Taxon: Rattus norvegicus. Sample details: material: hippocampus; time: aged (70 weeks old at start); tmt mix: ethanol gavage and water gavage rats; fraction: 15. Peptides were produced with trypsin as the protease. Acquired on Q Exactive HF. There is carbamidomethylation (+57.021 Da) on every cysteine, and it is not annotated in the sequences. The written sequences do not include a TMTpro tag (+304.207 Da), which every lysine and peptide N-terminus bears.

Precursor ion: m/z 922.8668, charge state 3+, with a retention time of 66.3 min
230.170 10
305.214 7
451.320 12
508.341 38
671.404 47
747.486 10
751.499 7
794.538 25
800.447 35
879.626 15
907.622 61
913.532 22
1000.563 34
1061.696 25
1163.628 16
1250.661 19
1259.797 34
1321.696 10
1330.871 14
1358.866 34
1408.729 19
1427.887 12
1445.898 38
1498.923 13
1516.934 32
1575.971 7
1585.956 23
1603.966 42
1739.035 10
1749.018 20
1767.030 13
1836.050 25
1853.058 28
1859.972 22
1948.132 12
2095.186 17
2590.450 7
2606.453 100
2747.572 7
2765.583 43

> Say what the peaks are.
  305.214 intact tag
  451.320 y1
  508.341 y2
  671.404 y3
  794.538 b2
  800.447 y4
  879.626 a3
  907.622 b3
  913.532 y5
  1000.563 y6
  1061.696 b5
  1163.628 y7
  1250.661 y8
  1259.797 b7
  1321.696 y9
  1330.871 a8
  1358.866 b8
  1408.729 y10
  1427.887 b9-H2O
  1445.898 b9
  1498.923 b10-H2O
  1516.934 b10
  1575.971 a11
  1585.956 b11-H2O
  1603.966 b11
  1739.035 a12
  1749.018 b12-H2O
  1767.030 b12
  1836.050 b13-H2O
  1859.972 y15

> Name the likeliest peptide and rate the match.
GKLPGPTVSASYSLEYGK
Probability correct: 0.99

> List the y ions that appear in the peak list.
y1, y2, y3, y4, y5, y6, y7, y8, y9, y10 and y15.

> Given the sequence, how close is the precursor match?
Taking 922.8668 as the calculated m/z, the error equals 0.0 ppm.